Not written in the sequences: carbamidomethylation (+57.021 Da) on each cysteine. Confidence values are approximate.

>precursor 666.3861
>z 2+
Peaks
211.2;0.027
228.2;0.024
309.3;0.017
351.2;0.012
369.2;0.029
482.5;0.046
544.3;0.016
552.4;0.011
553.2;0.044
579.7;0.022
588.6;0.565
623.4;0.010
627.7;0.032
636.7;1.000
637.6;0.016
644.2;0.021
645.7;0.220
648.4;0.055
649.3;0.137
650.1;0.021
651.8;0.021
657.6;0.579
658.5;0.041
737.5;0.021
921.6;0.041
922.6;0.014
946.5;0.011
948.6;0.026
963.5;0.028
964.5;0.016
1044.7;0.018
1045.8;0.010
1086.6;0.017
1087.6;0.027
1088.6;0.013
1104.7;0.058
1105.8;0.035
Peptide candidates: {"ARPGVAAPSRPPR": "probable"}
PTMs: none
Formula: C57H98N22O15
Monoisotopic mass: 1330.7582 Da
Cleavages seen: 4 of 12
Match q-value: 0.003
Measured neutral mass: 1330.758 Da
Order not fixed by the main ion series: A1-R2, P3-A6, P8-R10, P11-R13
Interpreted peaks: 369.2 = y3 +PPR; 1104.7 = y11; 553.2 = y11++; 228.2 = b2 +AR; 552.4 = b6; 623.4 = b7 +A; 963.5 = b10 +PSR; 1087.6 = y11-NH3; 211.2 = b2-NH3; 657.6 = precursor-H2O++; 964.5 = b10 isotope; 1088.6 = y11-NH3 isotope; 1105.8 = y11 isotope

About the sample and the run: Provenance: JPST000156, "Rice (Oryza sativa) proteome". This sample is of Oryza sativa origin. The sample: material: undifferentiated cultured cells; extract: tryptic digest. The peptides come from proteins digested with trypsin. Acquisition was done on LTQ Orbitrap. Fragment masses are of low resolution, good to about 0.5 m/z.